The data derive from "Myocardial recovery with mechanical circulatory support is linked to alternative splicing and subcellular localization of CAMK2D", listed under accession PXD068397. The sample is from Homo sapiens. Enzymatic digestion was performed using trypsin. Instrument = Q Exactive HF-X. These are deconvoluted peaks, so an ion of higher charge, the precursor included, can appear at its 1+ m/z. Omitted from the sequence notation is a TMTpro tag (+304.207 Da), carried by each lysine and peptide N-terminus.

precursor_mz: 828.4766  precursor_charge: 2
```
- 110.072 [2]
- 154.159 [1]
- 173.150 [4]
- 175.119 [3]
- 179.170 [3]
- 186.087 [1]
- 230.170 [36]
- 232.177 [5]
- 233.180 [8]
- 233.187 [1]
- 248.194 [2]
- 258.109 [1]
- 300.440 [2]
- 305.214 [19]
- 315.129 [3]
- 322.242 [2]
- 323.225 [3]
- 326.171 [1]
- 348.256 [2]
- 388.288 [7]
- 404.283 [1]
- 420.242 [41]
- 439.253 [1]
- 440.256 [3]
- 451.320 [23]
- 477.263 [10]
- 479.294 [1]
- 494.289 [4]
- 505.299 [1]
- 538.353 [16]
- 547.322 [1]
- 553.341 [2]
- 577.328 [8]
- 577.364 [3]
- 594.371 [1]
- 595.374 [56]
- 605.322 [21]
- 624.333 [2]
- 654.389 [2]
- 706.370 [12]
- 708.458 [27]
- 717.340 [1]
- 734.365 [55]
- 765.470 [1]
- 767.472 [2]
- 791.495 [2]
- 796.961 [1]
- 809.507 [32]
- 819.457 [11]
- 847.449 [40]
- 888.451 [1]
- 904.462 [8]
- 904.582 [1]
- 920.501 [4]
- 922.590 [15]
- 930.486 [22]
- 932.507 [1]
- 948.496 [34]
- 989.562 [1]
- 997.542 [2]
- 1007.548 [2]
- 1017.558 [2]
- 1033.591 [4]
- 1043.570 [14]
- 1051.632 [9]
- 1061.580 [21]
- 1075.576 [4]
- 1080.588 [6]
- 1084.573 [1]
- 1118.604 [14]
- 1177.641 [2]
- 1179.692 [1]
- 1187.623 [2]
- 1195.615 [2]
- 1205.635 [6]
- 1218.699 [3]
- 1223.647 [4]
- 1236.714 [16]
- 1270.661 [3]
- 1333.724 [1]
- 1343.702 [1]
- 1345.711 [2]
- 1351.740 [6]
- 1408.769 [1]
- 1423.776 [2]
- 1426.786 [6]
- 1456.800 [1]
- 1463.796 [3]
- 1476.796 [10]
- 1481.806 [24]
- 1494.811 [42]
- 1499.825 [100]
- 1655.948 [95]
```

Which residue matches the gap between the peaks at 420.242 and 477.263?
A difference of 57.021 is observed; it matches glycine (G), residue mass 57.021.

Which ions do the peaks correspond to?
y1 (451.320) | y2 (538.353) | y3 (595.374) | y4 (708.458) | y5 (809.507) | y6 (922.590) | y7 (1051.632) | y8 (1179.692) | y9 (1236.714) | b1 (420.242) | b2 (477.263) | b3 (605.322) | b4 (734.365) | b5 (847.449) | b6 (948.496) | b7 (1061.580) | b8 (1118.604) | b9 (1205.635) | y3-H2O (577.364) | y5-H2O (791.495) | y6-H2O (904.582) | y9-H2O (1218.699) | b4-NH3 (717.340) | b6-H2O (930.486) | b7-H2O (1043.570) | b9-H2O (1187.623) | a3 (577.328) | a4 (706.370) | a5 (819.457) | a6 (920.501) | a7 (1033.591) | a9 (1177.641) | precursor (1655.948) | internal GQ (186.087) | internal QE (258.109) | internal GQE (315.129) | cleaved tag (305.214)

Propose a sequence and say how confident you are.
DGQELTLGSK, near certain, 99%

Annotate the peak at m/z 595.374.
At m/z 595.374 the ion is y3, which denotes the last 3 residues (GSK), charge 1+.

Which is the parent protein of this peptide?
Titin (TTN, Q8WZ42), residues 5542 to 5551.